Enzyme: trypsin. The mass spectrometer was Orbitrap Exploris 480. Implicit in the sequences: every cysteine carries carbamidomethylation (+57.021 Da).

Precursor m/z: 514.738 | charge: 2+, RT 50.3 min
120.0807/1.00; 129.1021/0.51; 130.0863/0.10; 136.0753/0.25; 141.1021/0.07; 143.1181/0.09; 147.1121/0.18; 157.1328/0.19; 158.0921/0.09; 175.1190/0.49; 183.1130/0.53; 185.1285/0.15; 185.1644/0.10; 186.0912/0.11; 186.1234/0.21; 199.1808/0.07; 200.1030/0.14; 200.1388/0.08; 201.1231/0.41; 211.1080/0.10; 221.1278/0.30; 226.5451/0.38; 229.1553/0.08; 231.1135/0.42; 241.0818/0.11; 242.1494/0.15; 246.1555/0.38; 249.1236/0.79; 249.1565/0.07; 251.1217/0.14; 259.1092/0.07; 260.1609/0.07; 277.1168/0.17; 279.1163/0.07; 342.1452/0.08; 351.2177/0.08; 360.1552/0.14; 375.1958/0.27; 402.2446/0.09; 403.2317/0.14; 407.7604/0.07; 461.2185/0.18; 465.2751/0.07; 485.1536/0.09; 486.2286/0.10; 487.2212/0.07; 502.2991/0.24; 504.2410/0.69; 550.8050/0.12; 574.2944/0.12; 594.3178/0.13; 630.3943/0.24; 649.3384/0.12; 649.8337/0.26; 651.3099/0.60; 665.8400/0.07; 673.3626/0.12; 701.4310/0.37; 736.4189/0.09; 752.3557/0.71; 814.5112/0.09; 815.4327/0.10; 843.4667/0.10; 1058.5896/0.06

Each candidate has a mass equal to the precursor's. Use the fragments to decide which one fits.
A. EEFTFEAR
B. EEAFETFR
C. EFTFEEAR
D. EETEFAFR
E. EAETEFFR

C, sequence EFTFEEAR.

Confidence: very high
Peak annotations: 120.0807 [imm. F]; 158.0921 [y1-NH3]; 175.1190 [y1]; 246.1555 [y2]; 249.1236 [a2]; 259.1092 [b2-H2O]; 277.1168 [b2]; 360.1552 [b3-H2O]; 375.1958 [y3]; 486.2286 [y4-H2O]; 487.2212 [y4-NH3]; 504.2410 [y4]; 651.3099 [y5]; 752.3557 [y6]